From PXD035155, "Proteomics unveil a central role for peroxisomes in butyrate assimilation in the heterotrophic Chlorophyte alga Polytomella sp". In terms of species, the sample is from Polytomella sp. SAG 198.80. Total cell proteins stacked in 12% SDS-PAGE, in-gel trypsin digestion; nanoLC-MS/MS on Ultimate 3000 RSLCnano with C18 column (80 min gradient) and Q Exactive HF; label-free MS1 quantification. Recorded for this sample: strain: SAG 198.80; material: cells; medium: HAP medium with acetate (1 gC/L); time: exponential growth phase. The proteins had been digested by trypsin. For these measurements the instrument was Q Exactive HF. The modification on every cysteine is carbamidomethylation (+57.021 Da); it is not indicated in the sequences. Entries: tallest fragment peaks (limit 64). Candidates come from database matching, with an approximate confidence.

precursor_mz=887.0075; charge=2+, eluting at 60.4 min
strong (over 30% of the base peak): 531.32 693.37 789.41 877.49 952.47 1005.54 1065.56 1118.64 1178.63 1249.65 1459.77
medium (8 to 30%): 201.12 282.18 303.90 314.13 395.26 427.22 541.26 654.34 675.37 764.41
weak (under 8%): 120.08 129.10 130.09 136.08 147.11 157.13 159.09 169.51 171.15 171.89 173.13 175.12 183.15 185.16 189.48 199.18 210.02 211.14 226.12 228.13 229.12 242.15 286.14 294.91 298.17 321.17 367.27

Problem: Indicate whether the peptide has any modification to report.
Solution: No, none to report.

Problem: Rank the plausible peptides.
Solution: SLLPIALLYNGSPLSSK
Conf.: confident

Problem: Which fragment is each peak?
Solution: y1-H2O+ (129.10); y1-NH3+ (130.09); Y immonium (136.08); y1+ (147.11); a2+ (173.13); LP-CO internal (183.15); b2+ (201.12); LP internal (211.14); PIA internal (282.18); SPL internal (298.17); y3+ (321.17); LPIA internal (395.26); y5+ (531.32); y7+ (675.37); y8+ (789.41); y9+ (952.47); y10+ (1065.56); y11+ (1178.63)

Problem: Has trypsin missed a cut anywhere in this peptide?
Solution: The peptide contains none.

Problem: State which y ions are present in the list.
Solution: y1, y3, y5, y7, y8, y9, y10 and y11.

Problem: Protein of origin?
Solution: Uncharacterized protein (PPAR00522_LOCUS13885, A0A6U0WEY4, Polytomella parva), residues 153 to 169.